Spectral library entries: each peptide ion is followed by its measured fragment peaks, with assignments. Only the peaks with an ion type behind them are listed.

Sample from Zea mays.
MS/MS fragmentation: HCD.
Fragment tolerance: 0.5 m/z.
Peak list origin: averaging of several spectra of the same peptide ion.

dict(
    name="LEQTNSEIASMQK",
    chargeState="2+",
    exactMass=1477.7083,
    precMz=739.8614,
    peak_list=[
    (147.10, 34, "y1"),
    (215.13, 70, "a2"),
    (243.17, 57, "b2"),
    (257.33, 21, "y2-H2O"),
    (275.27, 28, "y2"),
    (343.28, 14, "a3"),
    (371.28, 21, "b3"),
    (406.32, 23, "y3"),
    (472.39, 18, "b4"),
    (493.33, 87, "y4"),
    (494.28, 17, "y4 M+1"),
    (564.35, 100, "y5"),
    (565.35, 23, "y5 M+1"),
    (586.46, 16, "b5"),
    (655.41, 15, "b6-H2O"),
    (656.46, 28, "b6-NH3"),
    (677.48, 61, "y6"),
    (678.62, 18, "y6 M+1"),
    (806.45, 35, "y7"),
    (807.52, 16, "y7 M+1"),
    (893.55, 60, "y8"),
    (894.55, 17, "y8 M+1"),
    (1007.55, 55, "y9"),
    (1008.62, 14, "y9 M+1"),
    (1091.53, 19, "y10-NH3"),
    (1108.66, 76, "y10"),
    (1109.62, 36, "y10 M+1"),
    (1236.64, 16, "y11")
]
)
Probability correct: 0.99

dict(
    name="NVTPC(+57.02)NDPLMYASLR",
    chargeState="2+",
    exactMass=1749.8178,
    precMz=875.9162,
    peak_list=[
    (136.15, 25, "Imm-Y"),
    (175.14, 19, "y1"),
    (186.10, 41, "a2"),
    (197.13, 17, "b2-NH3"),
    (214.12, 40, "b2"),
    (298.18, 13, "b3-NH3"),
    (315.24, 21, "b3"),
    (375.24, 13, "y3"),
    (446.37, 15, "y4"),
    (609.35, 19, "y5"),
    (719.14, 48, "y12²⁺"),
    (740.49, 17, "y6"),
    (769.55, 11, "y13²⁺"),
    (950.55, 100, "y8"),
    (951.60, 52, "y8 M+1"),
    (1065.61, 16, "y9"),
    (1179.57, 17, "y10"),
    (1339.70, 11, "y11"),
    (1436.73, 56, "y12"),
    (1437.72, 51, "y12 M+1")
]
)
Probability correct: 0.99

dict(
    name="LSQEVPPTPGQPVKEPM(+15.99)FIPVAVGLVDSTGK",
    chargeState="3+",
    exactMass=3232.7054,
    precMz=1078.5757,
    peak_list=[
    (129.06, 10, "y1-H2O"),
    (183.14, 6, "b2-H2O"),
    (201.05, 7, "b2"),
    (329.17, 7, "b3"),
    (392.17, 10, "y4"),
    (458.16, 24, "b4"),
    (459.20, 8, "b4 M+1"),
    (507.31, 11, "y5"),
    (529.34, 10, "a5"),
    (539.15, 9, "b5-H2O"),
    (557.23, 14, "b5"),
    (776.44, 17, "y8"),
    (875.46, 6, "y9"),
    (888.47, 9, "y17²⁺"),
    (893.41, 40, "y26³⁺"),
    (916.55, 10, "b17²⁺"),
    (946.47, 10, "y10"),
    (947.54, 7, "y10 M+1"),
    (952.72, 7, "y18²⁺"),
    (1142.61, 46, "y12"),
    (1143.63, 22, "y12 M+1"),
    (1191.72, 10, "y23²⁺"),
    (1255.81, 6, "y13"),
    (1290.83, 9, "y25²⁺"),
    (1339.44, 100, "y26²⁺")
]
)
Probability correct: 0.99

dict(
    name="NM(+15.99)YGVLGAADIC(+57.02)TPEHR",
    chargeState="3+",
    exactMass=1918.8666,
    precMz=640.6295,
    peak_list=[
    (136.03, 90, "Imm-Y"),
    (175.13, 45, "y1"),
    (262.11, 50, "b2"),
    (312.27, 35, "y2"),
    (423.29, 30, "y3-H2O"),
    (538.36, 92, "y4"),
    (539.31, 28, "y4 M+1"),
    (613.68, 26, "y11²⁺"),
    (670.57, 34, "y12²⁺"),
    (799.46, 100, "y6"),
    (800.47, 33, "y6 M+1"),
    (893.57, 30, "b9"),
    (912.56, 45, "y7"),
    (1027.53, 39, "y8"),
    (1098.58, 30, "y9"),
    (1226.62, 27, "y11")
]
)
Probability correct: 0.99